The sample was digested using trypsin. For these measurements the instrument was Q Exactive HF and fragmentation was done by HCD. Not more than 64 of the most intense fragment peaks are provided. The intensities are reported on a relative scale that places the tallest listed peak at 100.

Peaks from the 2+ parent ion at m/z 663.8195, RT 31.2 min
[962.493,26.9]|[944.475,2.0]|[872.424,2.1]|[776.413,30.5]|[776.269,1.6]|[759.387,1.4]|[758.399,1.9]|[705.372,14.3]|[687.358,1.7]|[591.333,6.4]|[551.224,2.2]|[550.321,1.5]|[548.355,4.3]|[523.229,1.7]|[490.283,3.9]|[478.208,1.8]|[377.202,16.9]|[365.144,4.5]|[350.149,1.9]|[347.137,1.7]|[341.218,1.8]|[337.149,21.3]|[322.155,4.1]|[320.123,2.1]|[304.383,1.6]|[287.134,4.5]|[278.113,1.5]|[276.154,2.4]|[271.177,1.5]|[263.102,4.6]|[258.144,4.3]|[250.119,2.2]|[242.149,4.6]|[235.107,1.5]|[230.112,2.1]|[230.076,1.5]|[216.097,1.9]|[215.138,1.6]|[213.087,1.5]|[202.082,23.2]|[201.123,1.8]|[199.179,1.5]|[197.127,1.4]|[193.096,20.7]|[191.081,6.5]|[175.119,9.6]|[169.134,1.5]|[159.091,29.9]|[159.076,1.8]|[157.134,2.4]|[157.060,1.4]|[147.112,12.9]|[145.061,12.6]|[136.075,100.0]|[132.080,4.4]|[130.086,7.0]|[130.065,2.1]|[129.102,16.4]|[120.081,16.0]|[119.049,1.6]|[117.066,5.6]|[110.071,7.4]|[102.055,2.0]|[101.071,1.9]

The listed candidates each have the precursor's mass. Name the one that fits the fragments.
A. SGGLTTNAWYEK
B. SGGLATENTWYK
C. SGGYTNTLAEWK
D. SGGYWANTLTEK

Answer: D
For the b and y ions, the match counts are 4 for A, 3 for B, 5 for C and 12 for D.

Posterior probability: 0.99
Peaks accounted for: 102.055 = imm. E, 117.066 = a2+, 129.102 = y1-H2O+, 130.086 = y1-NH3+, 136.075 = imm. Y, 145.061 = b2+, 147.112 = y1+, 159.091 = imm. W, 197.127 = internal-TL-H2O, 202.082 = b3+, 215.138 = internal-TL, 216.097 = internal-NT, 258.144 = y2-H2O+, 276.154 = y2+, 278.113 = internal-GGY, 287.134 = internal-ANT, 322.155 = internal-YW-CO, 337.149 = a4+, 347.137 = b4-H2O+, 350.149 = internal-YW, 365.144 = b4+, 377.202 = y3+, 478.208 = internal-GYWA, 490.283 = y4+, 523.229 = a5+, 551.224 = b5+, 591.333 = y5+, 687.358 = y6-H2O+, 705.372 = y6+, 758.399 = y7-H2O+, 759.387 = y7-NH3+, 776.413 = y7+, 944.475 = y8-H2O+, 962.493 = y8+